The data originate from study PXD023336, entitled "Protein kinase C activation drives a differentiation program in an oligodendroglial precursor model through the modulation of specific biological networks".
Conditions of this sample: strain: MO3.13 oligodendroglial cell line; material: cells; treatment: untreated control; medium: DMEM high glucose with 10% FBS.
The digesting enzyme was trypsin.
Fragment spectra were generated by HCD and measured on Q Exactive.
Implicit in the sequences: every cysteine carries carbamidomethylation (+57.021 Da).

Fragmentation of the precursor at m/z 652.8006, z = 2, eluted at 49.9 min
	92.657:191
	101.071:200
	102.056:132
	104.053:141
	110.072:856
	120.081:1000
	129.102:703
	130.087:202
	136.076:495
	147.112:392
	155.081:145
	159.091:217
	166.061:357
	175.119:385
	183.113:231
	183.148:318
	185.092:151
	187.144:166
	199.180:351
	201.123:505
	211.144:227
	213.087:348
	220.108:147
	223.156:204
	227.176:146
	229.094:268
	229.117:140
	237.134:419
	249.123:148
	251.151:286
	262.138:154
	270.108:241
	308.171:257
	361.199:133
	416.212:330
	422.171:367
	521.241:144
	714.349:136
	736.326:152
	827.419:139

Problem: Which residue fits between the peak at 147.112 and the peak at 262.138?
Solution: A gap of 115.026 fits aspartate (D), residue mass 115.027.

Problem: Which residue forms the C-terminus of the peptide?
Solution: K, lysine.

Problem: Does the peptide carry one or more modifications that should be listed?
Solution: Negative.

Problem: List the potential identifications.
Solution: LPDGWSQVCDK (secure, 99%)

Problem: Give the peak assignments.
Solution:
147.112,y1 +K
262.138,y2 +D
422.171,y3 +C
521.241,y4 +V
736.326,y6 +SQ
211.144,b2 +LP
129.102,y1-H2O
130.087,y1-NH3
183.148,a2
101.071,immonium Q
159.091,immonium W

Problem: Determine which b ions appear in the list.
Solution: b2.

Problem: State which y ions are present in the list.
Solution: y1, y2, y3, y4 and y6.